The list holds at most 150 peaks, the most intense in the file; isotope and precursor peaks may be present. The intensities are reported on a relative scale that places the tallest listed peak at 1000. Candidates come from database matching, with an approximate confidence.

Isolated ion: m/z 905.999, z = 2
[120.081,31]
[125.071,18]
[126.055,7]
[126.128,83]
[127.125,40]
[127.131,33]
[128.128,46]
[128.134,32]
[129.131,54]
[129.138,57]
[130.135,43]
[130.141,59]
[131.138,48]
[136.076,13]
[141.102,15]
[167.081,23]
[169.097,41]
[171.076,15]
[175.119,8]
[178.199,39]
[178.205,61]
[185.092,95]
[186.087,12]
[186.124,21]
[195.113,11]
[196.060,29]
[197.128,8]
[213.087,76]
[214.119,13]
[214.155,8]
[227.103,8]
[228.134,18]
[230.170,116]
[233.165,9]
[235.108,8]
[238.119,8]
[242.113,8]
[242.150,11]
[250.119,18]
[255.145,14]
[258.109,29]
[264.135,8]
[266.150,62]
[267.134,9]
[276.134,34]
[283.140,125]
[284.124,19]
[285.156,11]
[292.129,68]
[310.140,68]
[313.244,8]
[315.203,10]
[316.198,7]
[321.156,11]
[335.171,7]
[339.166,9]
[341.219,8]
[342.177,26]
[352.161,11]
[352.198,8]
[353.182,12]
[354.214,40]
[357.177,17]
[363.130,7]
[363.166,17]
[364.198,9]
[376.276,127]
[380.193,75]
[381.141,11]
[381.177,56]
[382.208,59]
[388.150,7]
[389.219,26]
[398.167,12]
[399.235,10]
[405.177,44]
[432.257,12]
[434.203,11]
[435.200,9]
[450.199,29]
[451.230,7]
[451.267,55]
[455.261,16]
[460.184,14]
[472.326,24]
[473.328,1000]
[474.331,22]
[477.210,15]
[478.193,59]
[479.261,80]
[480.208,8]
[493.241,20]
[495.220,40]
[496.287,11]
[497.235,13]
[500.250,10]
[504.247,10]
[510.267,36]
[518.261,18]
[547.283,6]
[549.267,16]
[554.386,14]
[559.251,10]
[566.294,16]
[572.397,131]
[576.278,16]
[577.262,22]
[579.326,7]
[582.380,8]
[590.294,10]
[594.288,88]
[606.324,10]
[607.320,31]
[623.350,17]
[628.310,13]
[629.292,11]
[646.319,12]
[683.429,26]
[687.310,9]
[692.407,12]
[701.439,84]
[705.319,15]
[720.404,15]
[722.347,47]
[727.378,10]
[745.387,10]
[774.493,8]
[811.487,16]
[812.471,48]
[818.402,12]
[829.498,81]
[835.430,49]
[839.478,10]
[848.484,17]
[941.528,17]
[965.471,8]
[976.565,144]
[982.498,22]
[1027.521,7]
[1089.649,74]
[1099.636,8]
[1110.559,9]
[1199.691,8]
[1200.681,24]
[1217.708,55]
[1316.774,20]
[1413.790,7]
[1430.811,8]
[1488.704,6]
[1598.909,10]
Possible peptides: {"DPPANVQLFQEVPK(+229.16)": "99%"}
Modifications: a TMT 6/10/11-plex tag on K14
Calculated mass: 1809.9828 Da
Explained intensity: 82%
Bonds covered: 13 of 13
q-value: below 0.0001
Source protein: Xanthine dehydrogenase/oxidase (Xdh, Q00519)
Order not fixed by the main ion series: none
Matched peaks: 120.081 (Imm-F), 126.128 (tag reporter), 127.125 (tag reporter), 127.131 (tag reporter), 128.128 (tag reporter), 128.134 (tag reporter), 129.131 (tag reporter), 129.138 (tag reporter), 130.135 (tag reporter), 130.141 (tag reporter), 131.138 (tag reporter), 141.102 (internal PA-28), 169.097 (internal PA), 185.092 (a2), 186.087 (internal AN), 186.124 (internal NV-28), 195.113 (internal PP), 197.128 (internal VP), 213.087 (b2), 214.119 (internal NV), 214.155 (internal QL-28), 228.134 (internal VQ), 230.170 (tag ion), 242.150 (internal QL), 258.109 (internal QE), 266.150 (internal PPA), 276.134 (internal FQ), 283.140 (internal PAN), 285.156 (internal ANV), 292.129 (b3-18), 310.140 (b3), 339.166 (internal QEV-18), 341.219 (internal VQL), 342.177 (internal NVQ), 353.182 (a4), 357.177 (internal QEV), 363.166 (b4-18), 376.276 (y1), 380.193 (internal PPAN), 381.177 (b4), 382.208 (internal PANV), 389.219 (internal QLF), 405.177 (internal FQE), 455.261 (internal NVQL), 473.328 (y2), 474.331 (y2 iso1), 477.210 (b5-18), 478.193 (b5-17), 479.261 (internal PPANV), 495.220 (b5), 504.247 (internal FQEV), 510.267 (internal PANVQ), 518.261 (internal LFQE), 554.386 (y3-18), 566.294 (a6), 572.397 (y3), 576.278 (b6-18), 577.262 (b6-17), 594.288 (b6), 607.320 (internal PPANVQ), 623.350 (internal PANVQL), 683.429 (y4-18), 701.439 (y4), 705.319 (b7-17), 722.347 (b7), 811.487 (y5-18), 812.471 (y5-17), 818.402 (b8-17), 829.498 (y5), 835.430 (b8), 839.478 (y13-18^2), 848.484 (y13^2), 965.471 (b9-17), 976.565 (y6), 982.498 (b9), 1089.649 (y7), 1110.559 (b10), 1199.691 (y8-18), 1200.681 (y8-17), 1217.708 (y8), 1316.774 (y9), 1413.790 (y10-17), 1430.811 (y10), 1598.909 (y12)

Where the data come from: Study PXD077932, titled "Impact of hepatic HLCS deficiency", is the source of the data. Sampled organism(s): Mus musculus. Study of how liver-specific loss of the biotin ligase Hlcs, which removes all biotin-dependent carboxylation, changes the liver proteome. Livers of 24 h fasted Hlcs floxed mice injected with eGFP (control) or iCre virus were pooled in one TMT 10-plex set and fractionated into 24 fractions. The sample: run type: fraction series; material: liver; genotype: Hlcs floxed; time: 24 h fasted; tmt mix: eGFP-injected control and iCre-injected Hlcs liver knockout; fraction: 17. Protein digestion was performed with trypsin. Spectra were recorded on Orbitrap Fusion Lumos using HCD fragmentation.